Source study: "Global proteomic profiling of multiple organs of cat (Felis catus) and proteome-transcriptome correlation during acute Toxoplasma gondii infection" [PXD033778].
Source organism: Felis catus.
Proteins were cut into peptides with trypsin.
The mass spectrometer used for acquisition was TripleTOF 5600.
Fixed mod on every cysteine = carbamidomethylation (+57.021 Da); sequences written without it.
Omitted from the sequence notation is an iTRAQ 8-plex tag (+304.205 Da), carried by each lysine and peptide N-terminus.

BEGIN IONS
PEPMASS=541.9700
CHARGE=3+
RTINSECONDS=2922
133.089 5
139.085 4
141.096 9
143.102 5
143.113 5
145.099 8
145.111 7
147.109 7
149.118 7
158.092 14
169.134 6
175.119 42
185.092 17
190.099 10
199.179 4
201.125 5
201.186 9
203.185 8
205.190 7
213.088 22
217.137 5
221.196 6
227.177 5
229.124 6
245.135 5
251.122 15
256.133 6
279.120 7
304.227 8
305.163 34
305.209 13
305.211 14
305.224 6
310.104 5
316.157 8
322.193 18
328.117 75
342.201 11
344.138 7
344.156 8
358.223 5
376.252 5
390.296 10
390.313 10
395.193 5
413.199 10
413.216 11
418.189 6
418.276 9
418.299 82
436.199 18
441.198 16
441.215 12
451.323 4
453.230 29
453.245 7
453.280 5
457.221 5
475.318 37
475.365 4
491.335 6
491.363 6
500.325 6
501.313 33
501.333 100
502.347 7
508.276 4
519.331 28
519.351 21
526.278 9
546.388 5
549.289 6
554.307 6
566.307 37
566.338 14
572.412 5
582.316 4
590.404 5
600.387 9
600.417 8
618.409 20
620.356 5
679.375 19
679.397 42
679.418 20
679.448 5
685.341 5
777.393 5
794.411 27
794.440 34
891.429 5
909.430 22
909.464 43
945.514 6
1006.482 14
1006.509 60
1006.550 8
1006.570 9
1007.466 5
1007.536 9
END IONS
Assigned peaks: 501.333 -> b2-H2O; 418.299 -> b1; 328.117 -> internal PDD; 1006.509 -> y8; 909.464 -> y7; 175.119 -> y1; 679.397 -> y5; 566.307 -> y4; 305.163 -> y2-NH3; 453.230 -> y3; 794.411 -> y6; 213.088 -> internal PD; 519.351 -> b2; 618.409 -> b3; 436.199 -> y3-NH3; 322.193 -> y2; 185.092 -> internal PD-CO; 441.198 -> internal PDDL; 251.122 -> internal MF-CO; 158.092 -> y1-NH3; 305.211 -> whole tag; 342.201 -> internal DLL; 390.296 -> a1; 279.120 -> internal MF; 945.514 -> b6; 549.289 -> y4-NH3; 217.137 -> internal LM-CO; 245.135 -> internal LM; 891.429 -> y7-H2O; 201.125 -> internal TV; 777.393 -> y6-NH3; 227.177 -> internal LL
ID: LTVPDDLLMFR [confident]
Chemical formula: C67[13C]7H122N17[15N]O20S
Calculated mass: 1622.9009 Da
Error: -7.8 ppm
Intensity explained: 57%
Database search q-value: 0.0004
Order not shown by the fragments: none